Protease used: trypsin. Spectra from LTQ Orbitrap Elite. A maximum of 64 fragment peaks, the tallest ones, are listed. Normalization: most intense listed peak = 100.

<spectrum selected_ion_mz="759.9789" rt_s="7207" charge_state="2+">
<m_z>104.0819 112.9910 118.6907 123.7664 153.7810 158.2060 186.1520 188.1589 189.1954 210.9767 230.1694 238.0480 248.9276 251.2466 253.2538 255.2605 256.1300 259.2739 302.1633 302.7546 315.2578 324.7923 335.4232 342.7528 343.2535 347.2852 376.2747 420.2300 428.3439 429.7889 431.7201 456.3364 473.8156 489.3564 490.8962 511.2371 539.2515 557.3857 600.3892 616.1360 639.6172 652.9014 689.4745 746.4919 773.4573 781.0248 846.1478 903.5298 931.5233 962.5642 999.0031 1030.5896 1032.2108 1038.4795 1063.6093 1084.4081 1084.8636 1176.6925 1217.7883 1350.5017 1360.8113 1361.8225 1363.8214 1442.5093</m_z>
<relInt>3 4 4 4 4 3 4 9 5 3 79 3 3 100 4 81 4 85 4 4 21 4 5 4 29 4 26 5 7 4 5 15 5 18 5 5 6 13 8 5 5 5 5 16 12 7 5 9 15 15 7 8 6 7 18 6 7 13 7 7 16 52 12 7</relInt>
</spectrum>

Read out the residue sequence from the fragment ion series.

From precursor m/z 759.9789 and charge 2+, the neutral mass comes to 1517.943 Da.

We read the y series from the C-terminus, starting from water plus a proton (19.018):
y1 376.2747: +357.2569 = K(+229.16)
y2 489.3564: +113.0817 = L/I
y4 689.4745: +200.1181 = a gap (could be L/I + S, or T + V, in either order)
y5 746.4919: +57.0174 = G
y7 962.5642: +216.0723 = a gap (could be D + T, or E + S, in either order)
y8 1063.6093: +101.0451 = T
y9 1176.6925: +113.0832 = L/I
MH+ exceeds the last y ion by 342.26, corresponding to L/I with the terminal +229.16

b series, read from the N-terminus, starting from a proton (1.007):
b1 343.2535: +342.2462 = L/I with the terminal +229.16
b2 456.3364: +113.0829 = L/I
b3 557.3857: +101.0493 = T
b5 773.4573: +216.0716 = a gap (could be D + T, or E + S, in either order)
b7 931.5233: +158.0660 = a gap (could be A + S, or G + T, in either order)
b8 1030.5896: +99.0663 = V
Step from the last b ion to MH+ less water: 470.35 = a gap (could be K(+229.16) + L/I, in either order)

Across the two ladders, b 931.5233 to the complement of y 689.4745: 101.04 = T

That gives [TMT6plex]-LLT[216.0716 Da]GTVLK[TMT6plex]; these steps do not settle the rest. Read L as L or I.

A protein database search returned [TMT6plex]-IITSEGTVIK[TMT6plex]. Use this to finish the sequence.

The gap of 216.0716 is SE, calculated 216.075.
Whole peptide: calculated 1517.943 Da, measured 1517.943.

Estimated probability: 0.99
Annotation: 230.1694 is intact tag, 315.2578 is a1, 343.2535 is b1, 376.2747 is y1, 428.3439 is a2, 456.3364 is b2, 489.3564 is y2, 557.3857 is b3, 689.4745 is y4, 746.4919 is y5, 773.4573 is b5, 903.5298 is a7, 931.5233 is b7, 962.5642 is y7, 1030.5896 is b8, 1063.6093 is y8, 1176.6925 is y9